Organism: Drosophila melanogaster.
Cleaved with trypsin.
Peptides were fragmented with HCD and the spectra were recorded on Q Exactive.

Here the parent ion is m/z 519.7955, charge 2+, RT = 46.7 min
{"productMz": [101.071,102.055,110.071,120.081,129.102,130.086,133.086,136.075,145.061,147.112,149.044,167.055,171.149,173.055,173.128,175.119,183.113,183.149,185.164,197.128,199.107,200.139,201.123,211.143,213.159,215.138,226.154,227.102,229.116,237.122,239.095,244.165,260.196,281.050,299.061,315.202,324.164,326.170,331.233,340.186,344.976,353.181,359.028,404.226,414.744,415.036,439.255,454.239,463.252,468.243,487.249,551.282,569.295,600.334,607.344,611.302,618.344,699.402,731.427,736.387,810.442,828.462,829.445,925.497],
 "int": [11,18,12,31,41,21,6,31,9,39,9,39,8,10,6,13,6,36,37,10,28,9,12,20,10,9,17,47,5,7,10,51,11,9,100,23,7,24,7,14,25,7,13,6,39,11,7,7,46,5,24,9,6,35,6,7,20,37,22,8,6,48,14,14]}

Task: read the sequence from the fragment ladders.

The precursor ion at m/z 519.7955 carries charge 2+, so its neutral mass is 1037.576 Da.

y ions read from the C-terminal end; the starting point is water plus a proton (19.018):
y1 147.112: +128.094 = K
y2 244.165: +97.053 = P
y3 315.202: +71.037 = A
y5 487.249: +172.047 = a gap that may be D + G (this step gives no order)
y6 600.334: +113.085 = L/I
y7 699.402: +99.068 = V
y9 925.497: +226.095 = a gap that may be E + P (this step gives no order)
Last y -> MH+ (whole peptide): 113.09 = L/I

b ladder as read from the N-terminus, with a proton (1.007) as the base:
b2 211.143: +210.136 = a gap that may be L/I + P (this step gives no order)
b3 340.186: +129.043 = E
b4 439.255: +99.069 = V

Across the two ladders, b 211.143 to the complement of y 925.497: 97.05 = P

These singly charged ions give only part of the sequence: LPEVL<172.047>APK. Leu and Ile weigh the same, so both are written L.

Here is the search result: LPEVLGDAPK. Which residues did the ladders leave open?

- GD: calculated 172.048, observed 172.047
Total: 1037.576 Da calculated, 1037.576 Da from the precursor.

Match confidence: confident, 99%
Identified fragments: 244.165 [y2], 463.252 [y9(2+)], 129.102 [y1-18], 147.112 [y1], 699.402 [y7], 183.149 [a2], 600.334 [y6], 326.170 [internal PEV], 487.249 [y5], 315.202 [y3], 130.086 [y1-17], 211.143 [b2], 102.055 [imm(E)], 226.154 [y2-18], 340.186 [b3], 925.497 [y9], 611.302 [internal PEVLGD], 439.255 [b4]